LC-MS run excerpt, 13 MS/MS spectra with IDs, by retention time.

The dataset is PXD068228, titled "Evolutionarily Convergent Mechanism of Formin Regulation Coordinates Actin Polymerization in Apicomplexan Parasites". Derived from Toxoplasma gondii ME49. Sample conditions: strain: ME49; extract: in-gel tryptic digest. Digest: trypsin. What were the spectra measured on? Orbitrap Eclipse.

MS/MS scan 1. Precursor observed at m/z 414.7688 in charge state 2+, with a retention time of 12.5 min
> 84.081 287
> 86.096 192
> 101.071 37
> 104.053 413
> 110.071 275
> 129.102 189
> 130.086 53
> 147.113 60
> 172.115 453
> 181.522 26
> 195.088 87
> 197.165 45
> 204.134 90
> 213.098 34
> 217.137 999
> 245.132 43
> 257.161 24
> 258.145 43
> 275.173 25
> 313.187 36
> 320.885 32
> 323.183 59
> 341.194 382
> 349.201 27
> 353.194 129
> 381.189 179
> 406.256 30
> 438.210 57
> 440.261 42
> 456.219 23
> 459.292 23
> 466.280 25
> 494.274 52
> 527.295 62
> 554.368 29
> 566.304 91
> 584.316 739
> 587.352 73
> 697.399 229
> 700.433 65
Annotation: [(84.08, "immonium K-17"), (86.10, "immonium L/I"), (101.07, "immonium Q"), (129.10, "y1-18"), (130.09, "y1-17"), (147.11, "y1"), (257.16, "y2-18"), (258.15, "y2-17"), (275.17, "y2"), (406.26, "parent-17^2"), (459.29, "y4"), (554.37, "b5"), (587.35, "y5"), (700.43, "y6")]
Best candidate: KLQAIQK - 90%
Modified residues: none; Error: +0.2 ppm; Explained intensity: 20%; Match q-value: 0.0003; Order taken from the database: A4-I5
Apparently also in the isolation window: MIGSVHGK, charge 2, m/z 414.72; its peaks: y2 204.13, b2 245.13, y3 341.19, y4 440.26, y5 527.30, y6 584.32, y7 697.40

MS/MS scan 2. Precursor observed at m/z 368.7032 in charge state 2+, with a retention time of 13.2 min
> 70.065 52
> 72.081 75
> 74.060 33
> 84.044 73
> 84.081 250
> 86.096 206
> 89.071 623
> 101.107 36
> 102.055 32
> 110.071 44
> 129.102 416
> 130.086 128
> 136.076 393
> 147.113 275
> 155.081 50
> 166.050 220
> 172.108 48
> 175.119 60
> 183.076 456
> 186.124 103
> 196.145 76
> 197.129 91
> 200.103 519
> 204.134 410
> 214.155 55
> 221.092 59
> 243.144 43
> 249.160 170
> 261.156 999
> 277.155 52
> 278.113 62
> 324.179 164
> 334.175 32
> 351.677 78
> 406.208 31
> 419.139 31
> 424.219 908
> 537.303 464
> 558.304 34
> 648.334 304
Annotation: [(84.04, "immonium Q-17"), (84.08, "immonium K-17"), (86.10, "immonium L/I"), (101.11, "immonium K"), (129.10, "y1-18"), (130.09, "y1-17"), (136.08, "immonium Y"), (147.11, "y1"), (172.11, "a2"), (183.08, "b2-17"), (186.12, "y2-18"), (200.10, "b2"), (204.13, "y2"), (221.09, "internal YG"), (243.14, "y3-18"), (249.16, "internal IY-28"), (261.16, "y3"), (277.16, "internal IY"), (278.11, "internal YGG"), (334.18, "internal IYG"), (406.21, "y4-18"), (424.22, "y4"), (537.30, "y5"), (648.33, "y6-17")]
Best candidate: AQIYGGK - 99%
Modified residues: none; Error: +0.4 ppm; Explained intensity: 79%; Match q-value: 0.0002; Order taken from the database: A1-Q2

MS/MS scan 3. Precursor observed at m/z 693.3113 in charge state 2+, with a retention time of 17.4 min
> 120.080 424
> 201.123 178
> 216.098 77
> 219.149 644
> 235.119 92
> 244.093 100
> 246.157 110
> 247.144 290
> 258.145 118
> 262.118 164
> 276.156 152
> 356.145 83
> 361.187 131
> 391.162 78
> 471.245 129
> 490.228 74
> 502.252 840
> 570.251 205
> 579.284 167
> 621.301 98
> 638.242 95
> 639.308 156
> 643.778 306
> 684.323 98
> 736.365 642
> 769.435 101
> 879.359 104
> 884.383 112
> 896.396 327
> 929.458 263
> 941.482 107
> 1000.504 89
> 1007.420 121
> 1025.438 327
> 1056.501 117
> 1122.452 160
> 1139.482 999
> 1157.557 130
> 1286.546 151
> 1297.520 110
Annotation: [(120.08, "immonium F"), (216.10, "internal NE-28"), (219.15, "a2"), (235.12, "internal PH"), (244.09, "internal NE"), (247.14, "b2"), (258.15, "y2-18"), (262.12, "internal FN"), (276.16, "y2"), (356.15, "internal PEE"), (361.19, "b3"), (391.16, "internal FNE"), (490.23, "b4"), (502.25, "y4"), (621.30, "y5-18"), (639.31, "y5"), (643.78, "y10^2"), (736.37, "y6"), (896.40, "y7"), (1007.42, "y8-18"), (1025.44, "y8"), (1122.45, "y9-17"), (1139.48, "y9"), (1286.55, "y10")]
Best candidate: VFNEC[Carbamidomethyl]PHPEEK - 99%
Modified residues: carbamidomethylation on C5; Error: -0.1 ppm; Explained intensity: 76%; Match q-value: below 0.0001; Order taken from the database: P8-E9, E10-K11

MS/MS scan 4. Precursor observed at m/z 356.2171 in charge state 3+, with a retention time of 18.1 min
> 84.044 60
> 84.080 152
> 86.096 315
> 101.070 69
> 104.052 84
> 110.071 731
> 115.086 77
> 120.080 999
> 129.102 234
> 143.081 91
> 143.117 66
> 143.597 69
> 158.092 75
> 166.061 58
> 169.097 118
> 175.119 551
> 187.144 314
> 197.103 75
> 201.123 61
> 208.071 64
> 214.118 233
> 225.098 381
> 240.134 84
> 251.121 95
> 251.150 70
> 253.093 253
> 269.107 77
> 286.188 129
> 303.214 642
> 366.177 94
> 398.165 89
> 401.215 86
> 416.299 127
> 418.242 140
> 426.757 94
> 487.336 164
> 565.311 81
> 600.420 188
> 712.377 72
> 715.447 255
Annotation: [(84.08, "immonium K-17"), (86.10, "immonium L/I"), (110.07, "immonium H"), (143.60, "y2-17^2"), (158.09, "y1-17"), (175.12, "y1"), (187.14, "a2"), (225.10, "internal HD-28"), (251.15, "internal LH"), (253.09, "internal HD"), (286.19, "y2-17"), (303.21, "y2"), (366.18, "internal LHD"), (416.30, "y3"), (418.24, "y7-17^2"), (426.76, "y7^2"), (487.34, "y4"), (600.42, "y5"), (715.45, "y6")]
Best candidate: TLHDIALKR - 99%
Modified residues: none; Error: -0.0 ppm; Explained intensity: 62%; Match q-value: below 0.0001; Order taken from the database: T1-L2

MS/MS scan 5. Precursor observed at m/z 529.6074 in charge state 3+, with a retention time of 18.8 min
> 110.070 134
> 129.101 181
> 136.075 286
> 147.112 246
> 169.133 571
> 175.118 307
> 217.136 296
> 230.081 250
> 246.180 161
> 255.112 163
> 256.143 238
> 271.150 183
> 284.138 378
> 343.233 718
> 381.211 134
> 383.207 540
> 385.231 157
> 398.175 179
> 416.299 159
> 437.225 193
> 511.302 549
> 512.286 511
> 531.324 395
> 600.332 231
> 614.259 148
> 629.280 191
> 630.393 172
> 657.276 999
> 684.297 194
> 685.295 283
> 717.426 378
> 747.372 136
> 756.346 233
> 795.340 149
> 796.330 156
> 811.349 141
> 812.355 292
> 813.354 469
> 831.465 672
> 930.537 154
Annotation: [(175.12, "y1"), (271.15, "b3"), (416.30, "y3"), (531.32, "y4"), (629.28, "a6"), (630.39, "y5"), (657.28, "b6"), (717.43, "y6"), (756.35, "b7"), (831.47, "y7"), (930.54, "y8")]
Best candidate: RGGPC[Carbamidomethyl]EVNSVDLKR - 99%
Modified residues: carbamidomethylation on C5; Error: +0.6 ppm; Explained intensity: 32%; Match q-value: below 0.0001; Order taken from the database: R1-G3, P4-E6, L12-K13

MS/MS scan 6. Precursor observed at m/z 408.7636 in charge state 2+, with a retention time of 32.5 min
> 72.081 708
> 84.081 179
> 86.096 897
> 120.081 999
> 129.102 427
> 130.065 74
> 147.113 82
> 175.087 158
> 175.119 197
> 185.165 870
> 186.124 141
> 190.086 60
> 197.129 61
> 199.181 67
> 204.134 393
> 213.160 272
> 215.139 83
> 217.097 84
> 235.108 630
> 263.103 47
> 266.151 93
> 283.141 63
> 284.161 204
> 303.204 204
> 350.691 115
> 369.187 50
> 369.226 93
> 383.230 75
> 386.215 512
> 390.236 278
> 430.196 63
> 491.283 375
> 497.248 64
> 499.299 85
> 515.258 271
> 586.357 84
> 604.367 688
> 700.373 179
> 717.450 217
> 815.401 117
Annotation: [(72.08, "immonium V"), (84.08, "immonium K-17"), (86.10, "immonium L/I"), (129.10, "y1-18"), (147.11, "y1"), (185.17, "a2"), (186.12, "y2-18"), (197.13, "internal LT-18"), (204.13, "y2"), (213.16, "b2"), (215.14, "internal LT"), (303.20, "y3"), (390.24, "y4"), (491.28, "y5"), (586.36, "y6-18"), (604.37, "y6"), (717.45, "y7")]
Best candidate: VLLTSVGK - 99%
Modified residues: none; Error: +1.2 ppm; Explained intensity: 58%; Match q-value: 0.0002; Order taken from the database: none

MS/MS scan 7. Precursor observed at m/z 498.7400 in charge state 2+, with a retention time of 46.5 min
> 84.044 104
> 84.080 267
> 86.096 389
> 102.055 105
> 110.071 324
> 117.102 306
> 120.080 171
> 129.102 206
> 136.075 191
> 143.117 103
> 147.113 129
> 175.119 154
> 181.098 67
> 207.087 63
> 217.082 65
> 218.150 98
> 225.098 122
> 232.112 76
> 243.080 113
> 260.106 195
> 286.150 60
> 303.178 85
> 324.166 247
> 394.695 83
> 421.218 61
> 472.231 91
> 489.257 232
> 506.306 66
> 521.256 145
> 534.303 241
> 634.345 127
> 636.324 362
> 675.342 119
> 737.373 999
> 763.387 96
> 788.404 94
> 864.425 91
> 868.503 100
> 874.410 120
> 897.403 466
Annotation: [(84.04, "immonium Q-17"), (120.08, "immonium F"), (175.12, "y1"), (232.11, "a2"), (260.11, "b2"), (286.15, "y2-17"), (303.18, "y2"), (472.23, "y3-17"), (489.26, "y3"), (636.32, "y4"), (737.37, "y5"), (897.40, "y6")]
Best candidate: VC[Carbamidomethyl]TFWQR - 99%
Modified residues: carbamidomethylation on C2; Error: +0.7 ppm; Explained intensity: 42%; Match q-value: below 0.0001; Order taken from the database: none

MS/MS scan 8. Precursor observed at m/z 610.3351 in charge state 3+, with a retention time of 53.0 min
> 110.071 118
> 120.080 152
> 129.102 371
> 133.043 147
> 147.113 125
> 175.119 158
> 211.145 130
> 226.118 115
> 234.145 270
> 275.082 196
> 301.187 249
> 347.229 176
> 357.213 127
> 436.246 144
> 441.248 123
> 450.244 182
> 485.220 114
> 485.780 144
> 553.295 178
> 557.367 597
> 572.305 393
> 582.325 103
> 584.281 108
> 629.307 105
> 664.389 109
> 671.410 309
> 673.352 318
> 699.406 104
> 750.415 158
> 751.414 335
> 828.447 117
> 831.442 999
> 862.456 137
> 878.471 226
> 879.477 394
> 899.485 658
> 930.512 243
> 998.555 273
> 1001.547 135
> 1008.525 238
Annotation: [(129.10, "y1-18"), (133.04, "immonium C(cam)"), (147.11, "y1"), (211.15, "internal PI"), (226.12, "b2-18"), (234.15, "y2"), (275.08, "internal C[Carbamidomethyl]N"), (347.23, "y3"), (357.21, "b3"), (450.24, "b8^2"), (485.22, "internal C[Carbamidomethyl]NPI"), (557.37, "y5"), (582.33, "b5-18"), (671.41, "y6"), (699.41, "b6"), (828.45, "b7"), (831.44, "y7"), (899.49, "b8"), (930.51, "y8"), (998.56, "b9"), (1001.55, "y9")]
Best candidate: DKLKDVEAVC[Carbamidomethyl]NPIISK - 99%
Modified residues: carbamidomethylation on C10; Error: +3.8 ppm; Explained intensity: 59%; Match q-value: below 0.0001; Order taken from the database: D1-L3, K4-V6, P12-I13

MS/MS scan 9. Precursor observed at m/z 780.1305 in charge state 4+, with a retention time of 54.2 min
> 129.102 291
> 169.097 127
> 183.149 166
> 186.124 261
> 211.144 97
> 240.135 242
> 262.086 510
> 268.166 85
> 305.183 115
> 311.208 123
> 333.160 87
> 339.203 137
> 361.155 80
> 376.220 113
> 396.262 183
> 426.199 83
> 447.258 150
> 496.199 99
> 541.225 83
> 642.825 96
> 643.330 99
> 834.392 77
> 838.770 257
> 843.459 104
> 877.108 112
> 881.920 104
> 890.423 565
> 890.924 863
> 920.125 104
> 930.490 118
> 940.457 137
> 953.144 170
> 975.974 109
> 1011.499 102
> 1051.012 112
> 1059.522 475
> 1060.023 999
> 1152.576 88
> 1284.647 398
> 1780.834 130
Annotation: [(129.10, "y1-18"), (240.14, "internal PAA"), (262.09, "b3"), (268.17, "internal PIG"), (305.18, "y3"), (333.16, "a4"), (339.20, "internal PAAV"), (361.16, "b4"), (376.22, "y4"), (396.26, "internal PIGK"), (426.20, "b5-64"), (447.26, "y5"), (496.20, "internal PTC[Carbamidomethyl]H"), (541.23, "b6-64"), (642.83, "y13^2"), (643.33, "y13^2 13C"), (834.39, "b24^3"), (843.46, "y9"), (890.42, "y17^2"), (890.92, "y17^2 13C"), (930.49, "y10"), (1051.01, "y21-17^2"), (1284.65, "y13")]
Best candidate: GGM[Oxidation]VEDPIGKPAAVPTC[Carbamidomethyl]HPQESPEGIAAGTK - 90%
Modified residues: oxidation on M3 and carbamidomethylation on C17; Error: +0.7 ppm; Explained intensity: 57%; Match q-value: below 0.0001; Order taken from the database: G1-M3, E5-V14, P15-H18, P19-E21, P23-E24, G25-I26, G29-K31

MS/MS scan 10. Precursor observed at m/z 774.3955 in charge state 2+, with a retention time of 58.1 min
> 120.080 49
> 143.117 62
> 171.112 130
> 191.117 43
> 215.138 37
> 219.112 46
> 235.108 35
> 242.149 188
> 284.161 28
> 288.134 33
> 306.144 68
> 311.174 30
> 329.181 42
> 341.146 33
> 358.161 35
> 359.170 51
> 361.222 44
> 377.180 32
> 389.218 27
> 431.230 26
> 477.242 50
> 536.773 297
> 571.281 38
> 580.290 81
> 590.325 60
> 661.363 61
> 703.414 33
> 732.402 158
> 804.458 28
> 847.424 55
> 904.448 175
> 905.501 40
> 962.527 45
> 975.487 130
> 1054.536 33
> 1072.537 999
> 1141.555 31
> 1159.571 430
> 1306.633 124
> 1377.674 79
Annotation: [(120.08, "immonium F"), (143.12, "a2"), (171.11, "b2"), (191.12, "internal AF-28"), (219.11, "internal AF"), (235.11, "internal FS"), (242.15, "b3"), (288.13, "internal AFS-18"), (306.14, "internal AFS"), (329.18, "internal ALSG"), (341.15, "internal PAGD"), (361.22, "a4"), (389.22, "b4"), (477.24, "y5"), (536.77, "y12^2"), (571.28, "y13-18^2"), (580.29, "y13^2"), (590.33, "y6"), (661.36, "y7"), (732.40, "y8"), (847.42, "y9"), (904.45, "y10"), (975.49, "y11"), (1054.54, "y12-18"), (1072.54, "y12"), (1141.56, "y13-18"), (1159.57, "y13"), (1306.63, "y14"), (1377.67, "y15")]
Best candidate: AVAFSPAGDAALSGASR - 99%
Modified residues: none; Error: +1.6 ppm; Explained intensity: 90%; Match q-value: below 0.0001; Order taken from the database: A1-V2, S13-R17

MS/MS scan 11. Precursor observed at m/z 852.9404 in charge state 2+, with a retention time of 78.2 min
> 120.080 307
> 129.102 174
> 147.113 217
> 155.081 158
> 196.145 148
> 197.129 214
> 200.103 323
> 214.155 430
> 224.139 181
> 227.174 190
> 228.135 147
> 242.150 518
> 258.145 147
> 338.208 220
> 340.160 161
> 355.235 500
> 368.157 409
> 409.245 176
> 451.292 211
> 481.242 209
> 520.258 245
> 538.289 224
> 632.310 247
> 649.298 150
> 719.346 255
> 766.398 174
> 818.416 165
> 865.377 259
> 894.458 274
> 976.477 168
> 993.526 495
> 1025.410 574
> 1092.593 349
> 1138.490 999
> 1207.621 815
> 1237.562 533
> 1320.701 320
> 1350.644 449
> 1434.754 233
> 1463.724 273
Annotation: [(129.10, "y1-18"), (147.11, "y1"), (200.10, "b3"), (368.16, "b5-17"), (409.25, "y3"), (481.24, "b6-17"), (538.29, "y4"), (766.40, "y6"), (894.46, "y7"), (993.53, "y8"), (1092.59, "y9"), (1207.62, "y10"), (1320.70, "y11"), (1434.75, "y12")]
Best candidate: AGAANLDVVQEVEYVK - 99%
Modified residues: none; Error: -4.0 ppm; Explained intensity: 36%; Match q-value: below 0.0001; Order taken from the database: A1-A3, E11-V12, Y14-V15

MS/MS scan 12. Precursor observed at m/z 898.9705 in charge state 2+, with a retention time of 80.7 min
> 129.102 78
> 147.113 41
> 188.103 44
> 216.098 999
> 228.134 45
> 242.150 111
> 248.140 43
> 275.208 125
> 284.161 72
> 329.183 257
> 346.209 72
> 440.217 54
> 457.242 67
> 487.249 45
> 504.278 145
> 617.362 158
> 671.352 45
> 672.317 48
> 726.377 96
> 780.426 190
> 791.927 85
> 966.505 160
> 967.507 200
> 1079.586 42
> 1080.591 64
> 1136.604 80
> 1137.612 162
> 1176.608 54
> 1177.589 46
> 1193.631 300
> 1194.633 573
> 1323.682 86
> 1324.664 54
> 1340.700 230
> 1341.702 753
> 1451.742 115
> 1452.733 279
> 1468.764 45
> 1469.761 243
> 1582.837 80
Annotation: [(129.10, "y1-18"), (147.11, "y1"), (188.10, "a2"), (216.10, "b2"), (228.13, "internal NI"), (242.15, "internal IQ"), (275.21, "y2"), (329.18, "b3"), (440.22, "b4-17"), (457.24, "b4"), (487.25, "y4-17"), (504.28, "y4"), (617.36, "y5"), (726.38, "y12-17^2"), (780.43, "y6"), (966.51, "y7"), (1079.59, "y8"), (1136.60, "y9"), (1176.61, "y10-17"), (1193.63, "y10"), (1323.68, "y11-17"), (1340.70, "y11"), (1451.74, "y12-17"), (1468.76, "y12")]
Best candidate: TNIQFGGLWYLNDKK - 99%
Modified residues: none; Error: +0.4 ppm; Explained intensity: 56%; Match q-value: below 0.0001; Order taken from the database: T1-N2, N12-D13

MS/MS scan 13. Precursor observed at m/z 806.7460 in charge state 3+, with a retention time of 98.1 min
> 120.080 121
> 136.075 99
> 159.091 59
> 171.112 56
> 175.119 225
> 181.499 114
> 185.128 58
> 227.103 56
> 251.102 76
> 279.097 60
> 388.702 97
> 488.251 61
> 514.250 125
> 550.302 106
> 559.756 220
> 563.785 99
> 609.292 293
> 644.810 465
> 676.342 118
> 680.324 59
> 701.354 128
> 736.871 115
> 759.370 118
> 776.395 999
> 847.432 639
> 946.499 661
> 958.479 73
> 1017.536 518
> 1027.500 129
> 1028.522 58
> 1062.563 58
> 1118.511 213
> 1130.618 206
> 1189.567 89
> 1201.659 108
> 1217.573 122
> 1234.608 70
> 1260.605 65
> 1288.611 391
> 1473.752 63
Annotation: [(120.08, "immonium F"), (136.08, "immonium Y"), (171.11, "internal VA"), (175.12, "y1"), (185.13, "internal AL"), (227.10, "internal PE"), (251.10, "a2"), (279.10, "b2"), (388.70, "y6^2"), (550.30, "y4"), (559.76, "b9^2"), (609.29, "b10^2"), (644.81, "b11^2"), (676.34, "b5"), (701.35, "b12^2"), (736.87, "b13^2"), (759.37, "y6-17"), (776.40, "y6"), (847.43, "y7"), (946.50, "y8"), (958.48, "b8"), (1017.54, "y9"), (1118.51, "b9"), (1130.62, "y10"), (1201.66, "y11"), (1217.57, "b10"), (1288.61, "b11")]
Best candidate: DYQLRPNAC[Carbamidomethyl]VALAVAPELFDR - 99%
Modified residues: carbamidomethylation on C9; Error: +0.0 ppm; Explained intensity: 86%; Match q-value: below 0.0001; Order taken from the database: D1-Y2, Q3-R5, P6-A8, P16-E17, L18-D20